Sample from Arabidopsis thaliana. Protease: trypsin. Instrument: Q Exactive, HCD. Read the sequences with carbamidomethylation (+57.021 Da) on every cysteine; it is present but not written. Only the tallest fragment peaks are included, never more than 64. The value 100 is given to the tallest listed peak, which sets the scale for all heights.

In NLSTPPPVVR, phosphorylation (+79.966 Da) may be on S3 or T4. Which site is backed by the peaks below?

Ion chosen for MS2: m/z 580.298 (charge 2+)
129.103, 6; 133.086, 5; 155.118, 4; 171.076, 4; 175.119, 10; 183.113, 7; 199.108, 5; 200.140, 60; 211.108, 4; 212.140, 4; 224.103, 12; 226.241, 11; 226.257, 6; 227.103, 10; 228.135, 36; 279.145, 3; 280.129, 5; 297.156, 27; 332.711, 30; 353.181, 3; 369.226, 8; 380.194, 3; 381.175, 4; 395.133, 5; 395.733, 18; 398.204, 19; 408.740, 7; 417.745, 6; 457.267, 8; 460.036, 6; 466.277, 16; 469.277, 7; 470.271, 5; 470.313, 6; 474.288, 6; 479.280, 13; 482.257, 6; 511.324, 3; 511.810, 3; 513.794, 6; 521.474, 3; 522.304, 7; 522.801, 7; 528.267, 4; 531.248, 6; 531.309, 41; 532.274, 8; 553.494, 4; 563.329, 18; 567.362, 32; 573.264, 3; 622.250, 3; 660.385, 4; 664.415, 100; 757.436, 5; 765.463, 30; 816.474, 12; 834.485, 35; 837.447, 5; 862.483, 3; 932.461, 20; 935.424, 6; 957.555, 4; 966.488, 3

The modification resides on S3; written in full, NLS(+79.97)TPPPVVR. S3, not T4, is consistent with b3 at 395.133 and y7 at 765.463.

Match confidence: confident, 99%
Ion assignments: y1 +R at 175.12 | y4 +PVV at 470.31 | y5 +P at 567.36 | y6 +P at 664.42 | y6++ at 332.71 | y7 +T at 765.46 | y8 +S(+79.97) at 932.46 | b2 +NL at 228.14 | b3 +S(+79.97) at 395.13 | y8-H3PO4 at 834.49 | y8-H3PO4++ at 417.75 | y9-H3PO4++ at 474.29 | b2-NH3 at 211.11 | b3-H3PO4 at 297.16 | b4-H3PO4 at 398.20 | a2 at 200.14 | precursor-H3PO4++ at 531.31 | internal TP at 199.11